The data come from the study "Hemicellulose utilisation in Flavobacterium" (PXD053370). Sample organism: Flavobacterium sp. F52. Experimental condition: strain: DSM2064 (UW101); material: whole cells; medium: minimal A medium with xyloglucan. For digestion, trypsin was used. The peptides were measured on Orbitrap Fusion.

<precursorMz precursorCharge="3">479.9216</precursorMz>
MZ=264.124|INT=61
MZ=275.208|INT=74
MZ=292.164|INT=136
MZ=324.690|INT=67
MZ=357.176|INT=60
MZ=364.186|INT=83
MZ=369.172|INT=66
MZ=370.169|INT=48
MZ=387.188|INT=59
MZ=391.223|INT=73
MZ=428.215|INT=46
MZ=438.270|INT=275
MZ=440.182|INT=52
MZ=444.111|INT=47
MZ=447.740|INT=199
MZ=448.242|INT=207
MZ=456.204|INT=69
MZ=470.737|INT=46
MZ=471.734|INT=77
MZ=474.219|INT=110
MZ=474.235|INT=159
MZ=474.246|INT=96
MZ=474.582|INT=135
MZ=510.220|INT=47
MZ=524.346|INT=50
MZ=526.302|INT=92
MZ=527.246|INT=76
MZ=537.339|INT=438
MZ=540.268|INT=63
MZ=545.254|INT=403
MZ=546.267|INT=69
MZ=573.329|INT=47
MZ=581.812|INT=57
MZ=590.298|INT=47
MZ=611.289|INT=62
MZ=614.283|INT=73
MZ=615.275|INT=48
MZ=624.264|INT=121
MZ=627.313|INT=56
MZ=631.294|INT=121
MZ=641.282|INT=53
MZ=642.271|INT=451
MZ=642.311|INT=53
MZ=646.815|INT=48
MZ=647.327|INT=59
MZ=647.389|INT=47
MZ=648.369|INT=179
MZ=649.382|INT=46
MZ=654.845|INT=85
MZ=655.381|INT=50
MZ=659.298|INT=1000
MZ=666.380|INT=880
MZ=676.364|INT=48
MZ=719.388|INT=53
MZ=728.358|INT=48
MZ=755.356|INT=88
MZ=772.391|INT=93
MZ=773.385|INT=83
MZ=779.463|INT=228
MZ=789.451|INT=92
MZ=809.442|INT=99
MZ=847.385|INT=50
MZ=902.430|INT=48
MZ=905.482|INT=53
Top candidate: KEESANIEVYKK
Chance of being right: 0.99
Chemical formula: C63H104N16O22 | Monoisotopic mass: 1436.7511 Da | Backbone bonds with an ion: 8 of 11 | Observed mass: 1436.743 Da
Assignments:
y(2): 275.208
y(3): 438.270
y(4): 537.339
y(5): 666.380
y(6): 779.463
b(3): 387.188
b(4): 474.219
b(5): 545.254
b(6): 659.298
b(7): 772.391
y(5)-H2O: 648.369
y(5)-H2O(2+): 324.690
y(10)-H2O(2+): 581.812
y(11)-NH3(2+): 646.815
b(3)-H2O: 369.172
b(4)-H2O: 456.204
b(5)-H2O: 527.246
b(5)-H2O(2+): 264.124
b(6)-H2O: 641.282
b(6)-NH3: 642.271
b(7)-NH3: 755.356
parent-NH3(3+): 474.246
int(YK): 292.164
int(NIE): 357.176
int(ANIE): 428.215
parent-NH3(3+) isotope: 474.582